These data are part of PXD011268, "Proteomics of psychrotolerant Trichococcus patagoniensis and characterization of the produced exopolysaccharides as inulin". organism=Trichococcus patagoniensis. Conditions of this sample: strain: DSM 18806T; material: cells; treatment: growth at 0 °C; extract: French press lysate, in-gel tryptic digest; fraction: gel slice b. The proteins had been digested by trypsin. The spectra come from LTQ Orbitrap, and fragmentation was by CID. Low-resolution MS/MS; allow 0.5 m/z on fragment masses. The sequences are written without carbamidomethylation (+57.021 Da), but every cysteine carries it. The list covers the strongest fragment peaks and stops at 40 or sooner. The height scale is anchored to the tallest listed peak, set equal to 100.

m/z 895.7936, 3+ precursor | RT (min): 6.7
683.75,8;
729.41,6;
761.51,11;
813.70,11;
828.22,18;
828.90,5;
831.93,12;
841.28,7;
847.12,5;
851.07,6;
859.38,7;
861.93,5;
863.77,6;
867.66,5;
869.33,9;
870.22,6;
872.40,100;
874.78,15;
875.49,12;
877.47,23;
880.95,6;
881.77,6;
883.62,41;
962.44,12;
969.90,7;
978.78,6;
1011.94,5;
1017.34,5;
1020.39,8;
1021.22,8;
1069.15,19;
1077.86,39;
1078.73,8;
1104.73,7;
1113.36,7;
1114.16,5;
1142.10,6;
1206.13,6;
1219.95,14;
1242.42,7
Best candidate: TTAEKNTNRPAQATSQAGQNRPNTK at M+1
Certainty: 30%
Also possible: TTAEKN[Deamidated]TNRPAQATSQAGQNRPNTK (confidence 30%); TTAEKNTNRPAQ[Deamidated]ATSQAGQNRPNTK (confidence 10%); TTAEKNTN[Deamidated]RPAQATSQAGQNRPNTK (confidence 5%)
Measured neutral mass: 2684.359 Da (M+1 peak)
Peak assignments (first sequence):
683.75,b13-H2O++ or b13-NH3++
761.51,y21+++
828.22,y23+++
978.78,b19++
1077.86,y20++
1206.13,y22++